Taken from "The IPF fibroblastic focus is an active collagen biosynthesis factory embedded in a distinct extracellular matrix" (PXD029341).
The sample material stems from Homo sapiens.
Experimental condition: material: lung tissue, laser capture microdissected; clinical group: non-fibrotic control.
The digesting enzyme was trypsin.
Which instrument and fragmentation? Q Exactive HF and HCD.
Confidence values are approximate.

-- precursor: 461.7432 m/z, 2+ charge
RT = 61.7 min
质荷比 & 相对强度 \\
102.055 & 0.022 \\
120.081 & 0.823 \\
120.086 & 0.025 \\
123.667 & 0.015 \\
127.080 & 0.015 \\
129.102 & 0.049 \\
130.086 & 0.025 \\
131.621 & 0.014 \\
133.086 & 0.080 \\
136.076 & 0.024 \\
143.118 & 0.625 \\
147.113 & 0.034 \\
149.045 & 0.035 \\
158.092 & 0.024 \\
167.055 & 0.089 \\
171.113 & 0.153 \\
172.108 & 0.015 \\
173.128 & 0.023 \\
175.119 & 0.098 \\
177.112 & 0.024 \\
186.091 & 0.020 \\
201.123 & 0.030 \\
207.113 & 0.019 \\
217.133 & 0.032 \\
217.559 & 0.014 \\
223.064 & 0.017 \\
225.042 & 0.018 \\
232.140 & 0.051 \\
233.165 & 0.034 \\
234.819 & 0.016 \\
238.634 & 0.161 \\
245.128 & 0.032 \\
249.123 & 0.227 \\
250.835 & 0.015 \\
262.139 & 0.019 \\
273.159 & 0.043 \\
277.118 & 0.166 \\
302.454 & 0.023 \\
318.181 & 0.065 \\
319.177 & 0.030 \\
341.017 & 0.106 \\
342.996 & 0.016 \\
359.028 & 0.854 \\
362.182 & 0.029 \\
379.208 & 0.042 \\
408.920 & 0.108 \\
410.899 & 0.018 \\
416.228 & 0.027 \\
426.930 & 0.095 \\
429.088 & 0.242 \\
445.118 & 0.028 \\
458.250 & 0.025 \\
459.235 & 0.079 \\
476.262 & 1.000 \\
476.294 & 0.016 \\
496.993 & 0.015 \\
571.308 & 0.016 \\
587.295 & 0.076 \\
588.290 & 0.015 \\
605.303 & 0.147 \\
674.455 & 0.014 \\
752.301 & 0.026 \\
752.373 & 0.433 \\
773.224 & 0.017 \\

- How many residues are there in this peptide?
  Residues: 8.

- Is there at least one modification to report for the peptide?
  Modifications to report: none.

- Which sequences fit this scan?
  GIFEPFGR (99%)

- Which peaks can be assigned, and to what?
  immonium E	102.06
immonium F	120.08
a_2	143.12
y_1-NH3	158.09
b_2	171.11
y_1	175.12
int(PF-CO)	217.13
y_2	232.14
y_4²⁺	238.63
int(PF)	245.13
int(FE-CO)	249.12
int(FE)	277.12
b_3	318.18
y_3-NH3	362.18
y_3	379.21
y_4-H2O	458.25
y_4-NH3	459.24
y_4	476.26
y_5-H2O	587.30
y_5	605.30
y_6	752.37

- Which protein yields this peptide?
  RNA-binding protein 39 (RBM39, Q14498), residues 268 to 275.